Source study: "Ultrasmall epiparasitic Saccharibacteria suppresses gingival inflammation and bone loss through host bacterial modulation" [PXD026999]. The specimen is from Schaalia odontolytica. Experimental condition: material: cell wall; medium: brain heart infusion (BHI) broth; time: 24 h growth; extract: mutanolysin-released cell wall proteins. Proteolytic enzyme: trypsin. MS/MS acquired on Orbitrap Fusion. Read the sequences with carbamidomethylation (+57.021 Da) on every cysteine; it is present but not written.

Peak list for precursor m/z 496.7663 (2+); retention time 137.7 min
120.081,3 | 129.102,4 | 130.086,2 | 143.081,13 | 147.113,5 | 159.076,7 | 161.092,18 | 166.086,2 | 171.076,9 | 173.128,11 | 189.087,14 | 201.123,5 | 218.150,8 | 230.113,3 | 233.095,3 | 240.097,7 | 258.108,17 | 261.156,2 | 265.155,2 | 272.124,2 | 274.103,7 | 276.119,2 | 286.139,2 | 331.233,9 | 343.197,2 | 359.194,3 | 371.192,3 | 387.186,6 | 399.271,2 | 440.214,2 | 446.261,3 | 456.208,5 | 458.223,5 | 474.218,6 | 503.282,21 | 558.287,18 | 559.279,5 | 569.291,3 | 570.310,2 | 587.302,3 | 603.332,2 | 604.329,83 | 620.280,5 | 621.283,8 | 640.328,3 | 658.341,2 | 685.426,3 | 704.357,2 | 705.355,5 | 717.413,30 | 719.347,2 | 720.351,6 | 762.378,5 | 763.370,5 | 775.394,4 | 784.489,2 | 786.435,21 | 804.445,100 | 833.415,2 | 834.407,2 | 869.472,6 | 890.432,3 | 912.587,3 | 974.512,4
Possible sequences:
- STSITGDIAK - 0.99
Modifications: none; Monoisotopic mass: 991.5186 Da; Precursor error: -0.5 ppm; Intensity explained: 69%; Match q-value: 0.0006; Source protein: ABC transporter substrate-binding protein (APY09_06045, A0A0V8RSD4); Taxon: Schaalia odontolytica; Measured neutral mass: 991.518 Da; Cleavage: one end was not made by the enzyme; Stretches of unproven order: S1-T2
Peak annotations: y1+ 147.113, y2+ 218.150, y3+ 331.233, y4+ 446.261, y5+ 503.282, y6+ 604.329, y7+ 717.413, y8+ 804.445, b2+ 189.087, b3+ 276.119, y1-H2O+ 129.102, y1-NH3+ 130.086, y2-NH3+ 201.123, y6-NH3+ 587.302, y8-H2O+ 786.435, b2-H2O+ 171.076, b3-H2O+ 258.108, b4-H2O+ 371.192, a2+ 161.092, internal TG 159.076, internal TGD 274.103, internal GDI 286.139, internal SITG 359.194, internal ITGD 387.186